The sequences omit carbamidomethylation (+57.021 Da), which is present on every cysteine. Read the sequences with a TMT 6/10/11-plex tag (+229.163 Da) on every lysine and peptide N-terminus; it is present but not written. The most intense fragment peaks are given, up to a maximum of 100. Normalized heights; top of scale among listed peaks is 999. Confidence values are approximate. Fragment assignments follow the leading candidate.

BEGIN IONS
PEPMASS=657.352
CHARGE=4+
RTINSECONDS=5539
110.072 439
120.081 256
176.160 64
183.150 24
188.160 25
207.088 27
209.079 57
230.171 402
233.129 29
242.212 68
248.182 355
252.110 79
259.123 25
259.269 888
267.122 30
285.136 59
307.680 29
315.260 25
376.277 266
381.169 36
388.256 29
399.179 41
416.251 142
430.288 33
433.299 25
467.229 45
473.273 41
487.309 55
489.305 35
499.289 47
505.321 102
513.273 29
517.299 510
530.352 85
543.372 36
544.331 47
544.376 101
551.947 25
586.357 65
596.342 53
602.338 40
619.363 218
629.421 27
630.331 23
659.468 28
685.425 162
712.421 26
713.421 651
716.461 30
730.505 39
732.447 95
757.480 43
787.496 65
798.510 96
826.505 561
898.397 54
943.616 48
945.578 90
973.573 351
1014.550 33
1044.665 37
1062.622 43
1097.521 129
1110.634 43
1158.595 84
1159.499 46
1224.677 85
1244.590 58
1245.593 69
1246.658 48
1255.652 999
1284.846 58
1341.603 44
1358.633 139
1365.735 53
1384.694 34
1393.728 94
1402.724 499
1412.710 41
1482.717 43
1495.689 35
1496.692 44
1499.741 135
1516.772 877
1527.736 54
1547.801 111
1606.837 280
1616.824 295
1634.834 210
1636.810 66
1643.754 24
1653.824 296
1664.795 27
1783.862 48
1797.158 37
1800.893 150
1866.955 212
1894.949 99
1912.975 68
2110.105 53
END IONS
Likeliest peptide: unidentified
Neutral mass: 2625.379 Da

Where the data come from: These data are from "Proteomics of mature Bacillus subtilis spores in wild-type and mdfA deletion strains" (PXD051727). Sample organism: Bacillus subtilis PY79. Protease for the digest: trypsin. Spectrometer: Orbitrap Fusion.